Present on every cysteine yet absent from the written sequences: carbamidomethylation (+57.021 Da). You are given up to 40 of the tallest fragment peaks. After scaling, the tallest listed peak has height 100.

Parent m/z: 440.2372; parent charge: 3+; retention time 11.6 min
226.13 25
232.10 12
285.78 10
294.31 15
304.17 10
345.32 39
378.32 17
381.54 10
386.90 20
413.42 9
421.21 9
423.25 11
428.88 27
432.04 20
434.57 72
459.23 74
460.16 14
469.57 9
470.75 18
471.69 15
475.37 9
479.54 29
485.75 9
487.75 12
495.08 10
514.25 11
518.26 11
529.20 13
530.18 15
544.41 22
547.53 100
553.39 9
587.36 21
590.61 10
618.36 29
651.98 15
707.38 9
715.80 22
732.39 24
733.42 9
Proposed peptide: RFQDANKNLGR
Assignment confidence: 0.99
Formula: C55H91N21O17
Calculated mass: 1317.6902 Da
Mass error: -0.3 ppm
Intensity explained: 59%
Bonds covered: 7 of 10
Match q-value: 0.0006
Protein match: Myosin-4 (unc-54, P02566)
Stretches of unproven order: R1-F2, Q3-D4, G10-R11
Annotated peaks: 232.10 y2, 294.31 y5++, 304.17 b2, 345.32 y3, 386.90 y7++, 434.57 p-H2O+++, 459.23 y4, 460.16 y4 isotope, 487.75 b8++, 529.20 b4-H2O, 544.41 b9++, 547.53 b4, 587.36 y5, 618.36 b5, 732.39 b6, 733.42 b6 isotope

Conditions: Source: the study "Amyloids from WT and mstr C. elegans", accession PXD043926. Sample source (organism): Caenorhabditis elegans. Sample conditions: strain: N2; genotype: wild type; material: whole worms; time: young adult; extract: amyloid enrichment (water-recovered, NaCl-precipitated insoluble fraction). Digestion enzyme: trypsin. The peptide ions were fragmented by HCD; the mass spectrometer was Orbitrap Fusion Lumos. Fragment tolerance: 0.5 m/z.